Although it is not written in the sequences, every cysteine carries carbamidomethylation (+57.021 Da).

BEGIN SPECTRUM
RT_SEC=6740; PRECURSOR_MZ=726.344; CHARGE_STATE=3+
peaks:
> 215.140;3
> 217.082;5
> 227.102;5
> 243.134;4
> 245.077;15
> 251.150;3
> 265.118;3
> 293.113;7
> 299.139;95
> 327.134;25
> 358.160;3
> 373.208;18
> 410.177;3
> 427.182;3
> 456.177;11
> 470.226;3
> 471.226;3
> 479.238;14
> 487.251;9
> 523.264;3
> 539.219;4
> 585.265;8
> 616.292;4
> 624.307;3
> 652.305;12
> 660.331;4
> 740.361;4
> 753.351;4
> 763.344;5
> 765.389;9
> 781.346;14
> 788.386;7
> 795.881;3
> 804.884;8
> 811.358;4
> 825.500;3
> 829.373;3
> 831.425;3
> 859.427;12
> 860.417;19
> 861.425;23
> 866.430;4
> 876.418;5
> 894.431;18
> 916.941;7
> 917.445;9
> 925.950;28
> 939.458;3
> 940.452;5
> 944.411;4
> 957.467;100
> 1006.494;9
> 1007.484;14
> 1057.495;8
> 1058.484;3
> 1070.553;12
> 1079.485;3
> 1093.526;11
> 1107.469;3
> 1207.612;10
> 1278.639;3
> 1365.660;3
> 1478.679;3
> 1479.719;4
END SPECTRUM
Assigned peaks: 215.140 internal EL-CO; 227.102 internal PE; 243.134 internal EL; 251.150 internal HL; 265.118 internal YE-CO; 293.113 internal YE; 299.139 a2; 327.134 b2; 373.208 y3; 410.177 internal NSAH; 456.177 b3; 470.226 y4-NH3; 471.226 internal PPFE; 479.238 y8^2; 487.251 y4; 585.265 internal PPFEN; 616.292 y5; 740.361 y13^2; 795.881 y14-H2O^2; 804.884 y14^2; 860.417 y7; 861.425 y15^2; 916.941 y16-H2O^2; 917.445 y16-NH3^2; 925.950 y16^2; 939.458 y8-H2O; 940.452 y8-NH3; 957.467 y8; 1007.484 y17^2; 1070.553 y9; 1079.485 a9; 1107.469 b9; 1207.612 y10; 1278.639 y11; 1365.660 y12; 1479.719 y13
Leading candidate: YYELENSAHLPPFENPEK (99%)
PTMs: none
Elemental formula: C100H141N23O32
Protein match: AB hydrolase-1 domain-containing protein (aq_327, O66664)
Protein positions: 223-240
Organism: Aquifex aeolicus
Neutral mass: 2176.010 Da
Residues whose order the peaks leave open: P12-F13, P16-K18

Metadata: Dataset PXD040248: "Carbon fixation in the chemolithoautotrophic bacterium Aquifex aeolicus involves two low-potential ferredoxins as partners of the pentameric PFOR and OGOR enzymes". In terms of species, the sample is from Aquifex aeolicus. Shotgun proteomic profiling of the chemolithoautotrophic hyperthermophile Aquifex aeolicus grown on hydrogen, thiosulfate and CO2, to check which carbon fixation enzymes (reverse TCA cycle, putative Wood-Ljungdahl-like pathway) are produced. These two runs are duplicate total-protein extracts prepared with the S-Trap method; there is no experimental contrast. Conditions of this sample: strain: VF5; material: cells; medium: SME mineral medium with thiosulfate under H2/CO2; time: late exponential phase; extract: total protein extract (5% SDS), S-Trap digestion. The protease used was trypsin. Spectra from Q Exactive, fragmentation method HCD.